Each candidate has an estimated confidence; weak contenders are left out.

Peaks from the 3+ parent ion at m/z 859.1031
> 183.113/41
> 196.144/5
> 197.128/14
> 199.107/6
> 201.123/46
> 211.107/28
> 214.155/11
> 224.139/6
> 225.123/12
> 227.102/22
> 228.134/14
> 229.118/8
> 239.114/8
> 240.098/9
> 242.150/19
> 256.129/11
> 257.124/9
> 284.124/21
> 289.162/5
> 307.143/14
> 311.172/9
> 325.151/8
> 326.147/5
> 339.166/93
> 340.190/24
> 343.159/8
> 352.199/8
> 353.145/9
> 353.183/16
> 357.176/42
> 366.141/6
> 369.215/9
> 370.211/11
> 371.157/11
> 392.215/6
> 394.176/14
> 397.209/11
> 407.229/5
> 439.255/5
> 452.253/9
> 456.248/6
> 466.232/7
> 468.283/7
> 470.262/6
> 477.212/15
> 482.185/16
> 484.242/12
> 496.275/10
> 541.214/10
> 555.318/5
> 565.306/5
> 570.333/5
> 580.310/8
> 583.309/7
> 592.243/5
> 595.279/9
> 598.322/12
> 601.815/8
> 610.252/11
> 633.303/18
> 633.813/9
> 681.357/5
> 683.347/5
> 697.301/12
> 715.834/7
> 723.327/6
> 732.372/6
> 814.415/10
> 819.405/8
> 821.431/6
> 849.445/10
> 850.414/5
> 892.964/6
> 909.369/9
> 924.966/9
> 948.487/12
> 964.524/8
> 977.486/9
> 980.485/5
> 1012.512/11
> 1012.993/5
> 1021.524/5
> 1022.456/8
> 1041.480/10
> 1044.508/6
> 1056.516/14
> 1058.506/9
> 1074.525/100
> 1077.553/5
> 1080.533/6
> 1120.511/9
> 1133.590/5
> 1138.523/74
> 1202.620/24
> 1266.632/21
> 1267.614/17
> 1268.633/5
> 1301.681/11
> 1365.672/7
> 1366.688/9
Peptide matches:
1) EVQLQESGPELVKPGASVK[Carboxymethyl]M[Oxidation]SC[Carbamidomethyl]K, 70%
Precursor neutral mass: 2574.287 Da
Fragment assignments:
- 201.123: a(2)
- 211.107: b(2)-H2O
- 229.118: b(2)
- 284.124: internal-GPE
- 307.143: y(2)
- 339.166: b(3)-H2O
- 340.190: internal-PEL
- 357.176: b(3)
- 370.211: internal-QLQ
- 371.157: internal-ESGP
- 394.176: y(3)
- 397.209: internal-GPEL
- 439.255: internal-PELV
- 452.253: b(4)-H2O
- 470.262: b(4)
- 477.212: y(4)-CH4SO
- 541.214: y(4)
- 580.310: b(5)-H2O
- 598.322: b(5)
- 601.815: y(11)-CH4SO^2
- 633.813: y(11)^2
- 683.347: y(12)^2
- 892.964: y(17)-CH4SO^2
- 924.966: y(17)^2
- 980.485: y(18)-H2O^2
- 1041.480: y(9)
- 1044.508: y(19)-H2O^2
- 1074.525: y(10)-CH4SO
- 1120.511: y(10)-H2O
- 1138.523: y(10)
- 1202.620: y(11)-CH4SO
- 1266.632: y(11)
- 1301.681: y(12)-CH4SO
- 1365.672: y(12)

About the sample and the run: The proteins were cleaved with trypsin. Precursors were fragmented using HCD; instrument: Q Exactive.